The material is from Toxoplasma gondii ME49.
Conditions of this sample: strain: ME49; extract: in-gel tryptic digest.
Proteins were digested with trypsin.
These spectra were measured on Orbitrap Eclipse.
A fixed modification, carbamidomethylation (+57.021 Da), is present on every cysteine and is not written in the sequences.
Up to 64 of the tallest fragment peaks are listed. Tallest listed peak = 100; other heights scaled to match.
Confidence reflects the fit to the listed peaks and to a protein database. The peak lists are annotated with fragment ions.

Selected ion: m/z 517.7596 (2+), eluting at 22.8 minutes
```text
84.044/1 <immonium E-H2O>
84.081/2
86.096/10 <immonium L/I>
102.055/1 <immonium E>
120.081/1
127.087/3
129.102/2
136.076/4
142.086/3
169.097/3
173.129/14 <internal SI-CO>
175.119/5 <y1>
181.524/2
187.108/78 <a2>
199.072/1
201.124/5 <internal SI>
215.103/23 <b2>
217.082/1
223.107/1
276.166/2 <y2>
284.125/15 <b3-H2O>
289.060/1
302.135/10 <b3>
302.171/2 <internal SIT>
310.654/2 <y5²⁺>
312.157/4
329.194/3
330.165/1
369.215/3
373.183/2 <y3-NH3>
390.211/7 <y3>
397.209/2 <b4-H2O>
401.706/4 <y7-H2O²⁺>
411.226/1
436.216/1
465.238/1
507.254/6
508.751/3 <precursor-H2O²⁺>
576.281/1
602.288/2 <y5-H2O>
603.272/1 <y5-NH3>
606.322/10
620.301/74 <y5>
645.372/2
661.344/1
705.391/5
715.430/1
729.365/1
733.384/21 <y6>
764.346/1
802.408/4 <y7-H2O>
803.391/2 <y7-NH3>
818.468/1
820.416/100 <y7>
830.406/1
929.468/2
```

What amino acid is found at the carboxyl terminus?
The residue is arginine (R).

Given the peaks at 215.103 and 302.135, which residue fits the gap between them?
The two peaks differ by 87.032; this matches serine (S), residue mass 87.032.

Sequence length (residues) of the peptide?
It has 9 residues.

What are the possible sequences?
#1 DVSITENTR, probability 0.99